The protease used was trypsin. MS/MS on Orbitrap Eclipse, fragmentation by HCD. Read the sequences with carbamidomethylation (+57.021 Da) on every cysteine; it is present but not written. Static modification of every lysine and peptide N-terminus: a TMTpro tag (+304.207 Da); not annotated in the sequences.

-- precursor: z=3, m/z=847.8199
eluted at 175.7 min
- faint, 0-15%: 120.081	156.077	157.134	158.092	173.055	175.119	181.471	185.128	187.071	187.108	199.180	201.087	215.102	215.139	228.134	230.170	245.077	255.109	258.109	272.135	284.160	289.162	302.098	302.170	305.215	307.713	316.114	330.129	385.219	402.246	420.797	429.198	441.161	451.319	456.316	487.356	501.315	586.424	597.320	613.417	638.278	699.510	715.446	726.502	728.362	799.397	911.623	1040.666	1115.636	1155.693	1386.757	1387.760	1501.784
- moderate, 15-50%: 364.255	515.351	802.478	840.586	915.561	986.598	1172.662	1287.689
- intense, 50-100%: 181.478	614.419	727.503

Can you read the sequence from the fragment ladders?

The precursor is at m/z 847.8199, its charge is 3+, and its neutral mass is 2540.438 Da.

The y ions, taken from the C-terminus, build up from water plus a proton (19.018):
y1 175.119: +156.101 = R
y2 289.162: +114.043 = N
y3 402.246: +113.084 = L/I
y4 501.315: +99.069 = V
y6 715.446: +214.131 = maybe L/I + T; order not shown
y7 802.478: +87.032 = S
y8 915.561: +113.083 = L/I
y9 986.598: +71.037 = A
y10 1115.636: +129.038 = E
y11 1172.662: +57.026 = G
y12 1287.689: +115.027 = D
y13 1386.757: +99.068 = V
y14 1501.784: +115.027 = D
From the final y ion to the whole peptide (MH+): 1039.66 = a gap, left open

b ladder, read from the N-terminal end, beginning with a proton (1.007):
b2 515.351: +514.344 = maybe L/I + P, after taking off the terminal +304.21; order not shown
b3 614.419: +99.068 = V
b4 727.503: +113.084 = L/I
b5 840.586: +113.083 = L/I
b6 911.623: +71.037 = A
b7 1040.666: +129.043 = E
b8 1155.693: +115.027 = D

Combined: <gap 514.344>VLLAEDVDGEALS<gap 214.131>VLNR. These steps give only the mass of each gap. Each L may be isoleucine.

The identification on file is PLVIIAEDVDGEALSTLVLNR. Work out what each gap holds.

(tmtpro)-PL weighs 514.344, for the gap of 514.344.
TL weighs 214.132, for the gap of 214.131.
Its calculated mass is 2540.439 Da, and the precursor gives 2540.438.

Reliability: very high, 99%
Fragment matches: y1 at 175.119 | y2 at 289.162 | y3 at 402.246 | y4 at 501.315 | y6 at 715.446 | y7 at 802.478 | y8 at 915.561 | y9 at 986.598 | y10 at 1115.636 | y11 at 1172.662 | y12 at 1287.689 | y13 at 1386.757 | y14 at 1501.784 | b2 at 515.351 | b3 at 614.419 | b4 at 727.503 | b5 at 840.586 | b6 at 911.623 | b7 at 1040.666 | b8 at 1155.693 | y1-NH3 at 158.092 | y2-NH3 at 272.135 | y3-NH3 at 385.219 | a2 at 487.356 | a3 at 586.424 | a4 at 699.510 | int IA-CO at 157.134 | int DG at 173.055 | int IA at 185.128 | int GE at 187.071 | int DV-CO at 187.108 | int AE at 201.087 | int DV at 215.102 | int TL at 215.139 | int LN at 228.134 | int ED at 245.077 | int GEA at 258.109 | int LST-H2O at 284.160 | int DGE at 302.098 | int LST at 302.170 | int AED at 316.114 | int DVD at 330.129 | int IAED at 429.198 | intact tag at 305.215 | y13 isotope at 1387.760